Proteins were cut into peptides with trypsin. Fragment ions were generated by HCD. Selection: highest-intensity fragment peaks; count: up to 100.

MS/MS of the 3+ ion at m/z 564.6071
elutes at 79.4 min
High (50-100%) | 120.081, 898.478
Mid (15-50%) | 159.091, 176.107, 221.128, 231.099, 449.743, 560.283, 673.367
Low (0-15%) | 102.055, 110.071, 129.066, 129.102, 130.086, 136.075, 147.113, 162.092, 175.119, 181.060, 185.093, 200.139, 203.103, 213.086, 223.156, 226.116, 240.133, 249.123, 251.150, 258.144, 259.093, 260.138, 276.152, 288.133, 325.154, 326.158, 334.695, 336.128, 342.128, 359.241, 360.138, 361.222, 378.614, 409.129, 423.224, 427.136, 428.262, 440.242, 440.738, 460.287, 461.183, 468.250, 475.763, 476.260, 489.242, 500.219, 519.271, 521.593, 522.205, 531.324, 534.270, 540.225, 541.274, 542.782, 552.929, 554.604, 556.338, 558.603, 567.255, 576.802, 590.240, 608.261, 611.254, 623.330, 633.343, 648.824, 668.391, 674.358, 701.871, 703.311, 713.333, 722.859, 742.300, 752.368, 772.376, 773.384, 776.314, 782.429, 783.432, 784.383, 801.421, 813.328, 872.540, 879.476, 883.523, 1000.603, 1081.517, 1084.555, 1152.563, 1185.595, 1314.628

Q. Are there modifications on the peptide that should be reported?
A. No.

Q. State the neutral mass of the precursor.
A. It comes to 1690.799 Da, via (m/z − 1.00728) × 3.

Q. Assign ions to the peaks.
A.
y1 147.113
y2 276.152
y3 423.224
y4 560.283
y5 673.367
y6 801.421
y7 898.478
y7(2+) 449.743
y8 1084.555
y8(2+) 542.782
y9 1185.595
b2 249.123
b5 608.261
y1-H2O 129.102
y1-NH3 130.086
y2-H2O 258.144
y7-H2O(2+) 440.738
y8-NH3(2+) 534.270
y10-H2O(2+) 648.824
b5-H2O 590.240
a2 221.128
precursor-H2O(3+) 558.603
internal-TE-CO 203.103
internal-TE-H2O 213.086
internal-IH-CO 223.156
internal-PQ 226.116
internal-TE 231.099
internal-IH 251.150
internal-EE 259.093
internal-TW-CO 260.138
internal-TW 288.133
internal-TEE-H2O 342.128
internal-TEE 360.138
internal-PQIH 476.260
internal-PQIHF 623.330
internal-PQIHFE 752.368
E immonium 102.055
H immonium 110.071
F immonium 120.081
W immonium 159.091

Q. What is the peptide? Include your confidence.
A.
1. FTEETWPQIHFEK: very strong, 99%

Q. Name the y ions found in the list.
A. y1, y2, y3, y4, y5, y6, y7, y8 and y9.